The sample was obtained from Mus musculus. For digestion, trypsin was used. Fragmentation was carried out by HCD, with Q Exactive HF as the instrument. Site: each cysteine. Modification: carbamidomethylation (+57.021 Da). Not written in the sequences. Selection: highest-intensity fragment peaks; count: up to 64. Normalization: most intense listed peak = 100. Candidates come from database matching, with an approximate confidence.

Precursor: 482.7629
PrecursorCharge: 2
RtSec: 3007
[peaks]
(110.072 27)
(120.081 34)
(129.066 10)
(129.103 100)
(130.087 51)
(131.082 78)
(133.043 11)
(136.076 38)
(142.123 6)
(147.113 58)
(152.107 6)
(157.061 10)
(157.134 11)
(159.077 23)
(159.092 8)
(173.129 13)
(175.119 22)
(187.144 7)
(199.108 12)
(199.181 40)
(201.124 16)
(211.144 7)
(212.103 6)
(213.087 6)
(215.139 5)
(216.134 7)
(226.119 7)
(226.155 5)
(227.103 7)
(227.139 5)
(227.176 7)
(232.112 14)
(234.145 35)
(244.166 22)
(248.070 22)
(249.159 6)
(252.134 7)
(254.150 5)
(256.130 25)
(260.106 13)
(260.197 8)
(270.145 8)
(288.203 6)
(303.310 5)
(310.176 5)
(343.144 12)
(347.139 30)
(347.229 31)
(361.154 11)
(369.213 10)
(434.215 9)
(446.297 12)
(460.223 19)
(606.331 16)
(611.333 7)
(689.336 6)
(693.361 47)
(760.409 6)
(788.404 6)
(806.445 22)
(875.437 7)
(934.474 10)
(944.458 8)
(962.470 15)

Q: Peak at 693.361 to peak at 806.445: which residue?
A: The separation is 113.084, consistent with leucine or isoleucine (L/I) at residue mass 113.084.

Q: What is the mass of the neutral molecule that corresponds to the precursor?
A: In daltons, 963.511, from (m/z − 1.00728) × 2.

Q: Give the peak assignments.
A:
m/z 129.103: y1-H2O
m/z 130.087: y1-NH3
m/z 131.082: a2
m/z 133.043: imm(C(cam))
m/z 147.113: y1
m/z 159.077: b2
m/z 215.139: y4-NH3²⁺
m/z 216.134: y2-H2O
m/z 234.145: y2
m/z 244.166: a3
m/z 254.150: b3-H2O
m/z 343.144: LSC-H2O internal
m/z 347.139: SCV internal
m/z 347.229: y3
m/z 361.154: LSC internal
m/z 446.297: y4
m/z 460.223: LSCV internal
m/z 606.331: y5
m/z 693.361: y6
m/z 806.445: y7

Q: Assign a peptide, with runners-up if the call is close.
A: SALSCVISK [high, 99%]

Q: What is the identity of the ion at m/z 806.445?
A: m/z 806.445: y7, the last 7 residues (LSCVISK), charge 1+.